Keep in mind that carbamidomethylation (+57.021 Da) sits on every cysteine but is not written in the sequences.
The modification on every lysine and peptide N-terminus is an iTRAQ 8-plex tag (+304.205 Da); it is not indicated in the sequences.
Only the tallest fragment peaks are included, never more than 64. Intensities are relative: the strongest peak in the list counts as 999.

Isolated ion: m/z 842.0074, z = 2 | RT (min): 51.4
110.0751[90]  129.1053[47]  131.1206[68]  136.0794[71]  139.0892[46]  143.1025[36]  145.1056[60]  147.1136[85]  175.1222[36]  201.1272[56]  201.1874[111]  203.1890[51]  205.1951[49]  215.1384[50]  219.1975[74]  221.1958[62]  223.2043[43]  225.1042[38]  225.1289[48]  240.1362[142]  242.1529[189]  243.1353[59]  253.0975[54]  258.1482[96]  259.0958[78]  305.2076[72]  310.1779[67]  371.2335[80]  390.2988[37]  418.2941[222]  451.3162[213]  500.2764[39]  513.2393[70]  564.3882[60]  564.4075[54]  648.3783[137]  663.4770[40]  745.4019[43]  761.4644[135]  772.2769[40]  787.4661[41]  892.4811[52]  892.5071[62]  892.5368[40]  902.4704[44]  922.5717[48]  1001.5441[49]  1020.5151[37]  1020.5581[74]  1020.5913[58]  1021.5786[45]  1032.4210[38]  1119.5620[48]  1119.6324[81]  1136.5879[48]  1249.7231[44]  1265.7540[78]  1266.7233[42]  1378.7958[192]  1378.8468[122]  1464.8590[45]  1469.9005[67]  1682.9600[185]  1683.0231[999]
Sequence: ITELMQVLK
Conf.: probable, 90%
Chemical formula: C62[13C]14H135N17[15N]2O20S
Share of listed intensity explained: 39%
Protein match: ATP binding cassette subfamily D member 3 (ABCD3, A0ABI7Y4W8)
Protein's organism: Felis catus
Neutral mass: 1682.000 Da
Assigned peaks: 1683.0231 = precursor; 418.2941 = b1; 451.3162 = y1; 648.3783 = b3; 761.4644 = b4; 1119.6324 = b7; 1265.7540 = y8; 1020.5581 = b6; 892.5071 = b5; 564.4075 = y2; 922.5717 = y5; 663.4770 = y3; 390.2988 = a1

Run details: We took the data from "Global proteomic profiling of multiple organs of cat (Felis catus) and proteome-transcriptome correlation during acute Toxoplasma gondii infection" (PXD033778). The sample is from Felis catus. The proteins underwent trypsin digestion. Data were collected on TripleTOF 5600.